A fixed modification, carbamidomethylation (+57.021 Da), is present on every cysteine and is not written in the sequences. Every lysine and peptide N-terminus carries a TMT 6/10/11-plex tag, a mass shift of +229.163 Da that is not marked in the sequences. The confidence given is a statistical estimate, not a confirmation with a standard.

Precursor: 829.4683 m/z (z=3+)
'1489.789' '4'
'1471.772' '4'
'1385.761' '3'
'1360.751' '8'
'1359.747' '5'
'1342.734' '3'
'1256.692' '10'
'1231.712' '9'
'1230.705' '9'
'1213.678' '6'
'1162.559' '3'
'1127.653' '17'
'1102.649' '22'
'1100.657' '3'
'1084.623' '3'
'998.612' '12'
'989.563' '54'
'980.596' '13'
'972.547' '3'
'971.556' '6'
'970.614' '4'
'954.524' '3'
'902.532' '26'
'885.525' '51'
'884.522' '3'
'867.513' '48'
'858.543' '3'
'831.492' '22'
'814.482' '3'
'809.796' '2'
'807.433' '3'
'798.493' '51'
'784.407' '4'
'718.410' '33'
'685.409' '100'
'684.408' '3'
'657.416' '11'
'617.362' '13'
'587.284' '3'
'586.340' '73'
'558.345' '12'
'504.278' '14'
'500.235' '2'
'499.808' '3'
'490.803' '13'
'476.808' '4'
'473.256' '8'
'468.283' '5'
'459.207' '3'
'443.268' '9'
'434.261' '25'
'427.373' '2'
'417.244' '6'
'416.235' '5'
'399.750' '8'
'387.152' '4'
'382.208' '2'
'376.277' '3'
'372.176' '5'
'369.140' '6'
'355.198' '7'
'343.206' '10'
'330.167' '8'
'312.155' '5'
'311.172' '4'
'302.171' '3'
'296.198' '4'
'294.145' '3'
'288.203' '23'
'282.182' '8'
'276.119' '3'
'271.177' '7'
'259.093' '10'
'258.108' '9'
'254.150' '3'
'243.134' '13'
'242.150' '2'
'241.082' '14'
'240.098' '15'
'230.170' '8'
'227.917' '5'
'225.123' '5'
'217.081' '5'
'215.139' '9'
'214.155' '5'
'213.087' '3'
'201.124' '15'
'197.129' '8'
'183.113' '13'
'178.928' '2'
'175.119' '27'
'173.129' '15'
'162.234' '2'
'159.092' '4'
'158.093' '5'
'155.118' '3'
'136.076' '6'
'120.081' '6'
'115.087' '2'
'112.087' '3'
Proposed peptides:
1. GEGLVLSLEEQLSALTLSELR	99%
Theoretical neutral mass: 2485.3842 Da
Intensity explained: 83%
Bonds covered: 19 of 20
Protein match: Transcription termination factor 2 (TTF2, Q9UNY4)
Taxon: Homo sapiens
Observed mass: 2485.383 Da
Order not fixed by the main ion series: G1-E2
Annotation:
- b5, 685.409
- b4, 586.340
- y9, 989.563
- b7, 885.525
- b6, 798.493
- b7-H2O, 867.513
- y6, 718.410
- y1, 175.119
- y8, 902.532
- y2, 288.203
- y10, 1102.649
- y7, 831.492
- b9, 1127.653
- internal LS-CO, 173.129
- internal LS, 201.124
- internal EQ-H2O, 240.098
- y4, 504.278
- internal EE-H2O, 241.082
- y5, 617.362
- internal LS-H2O, 183.113
- internal LE, 243.134
- b8-H2O, 980.596
- b8, 998.612
- a4, 558.345
- a5, 657.416
- internal EE, 259.093
- b10, 1256.692
- internal LT, 215.139
- y11 13C, 1231.712
- internal EQ, 258.108
- y11, 1230.705
- internal SLE, 330.167
- y12 13C, 1360.751
- internal LT-H2O, 197.129
- b3, 473.256
- cleaved tag, 230.170
- y2-NH3, 271.177
- y3, 417.244
- internal EEQ-H2O, 369.140
- y9-H2O, 971.556
- y11-NH3, 1213.678
- y1-NH3, 158.093
- b2, 416.235
- internal QL-CO, 214.155
- internal SLE-H2O, 312.155
- y12, 1359.747
- internal LEE, 372.176
- internal LE-H2O, 225.123
- internal SE, 217.081
- internal EEQ, 387.152
- a8, 970.614
- y13-NH3, 1471.772
- internal TLS, 302.171
- internal SLEE, 459.207
- y8-H2O, 884.522
- y12-NH3, 1342.734
- imm. R-NH3, 112.087
- internal LEEQ, 500.235
- internal QL, 242.150

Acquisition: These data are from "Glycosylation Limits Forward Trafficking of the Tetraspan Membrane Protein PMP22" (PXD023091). Organism: Homo sapiens. Recorded for this sample: strain: HEK293; material: cell lysate; treatment: anti-myc co-immunoprecipitation (PMP22 bait); extract: anti-myc immunoprecipitate; method: TMT 6-plex, MudPIT LC-MS/MS. Digestion protease: trypsin. How were the ions fragmented? By HCD.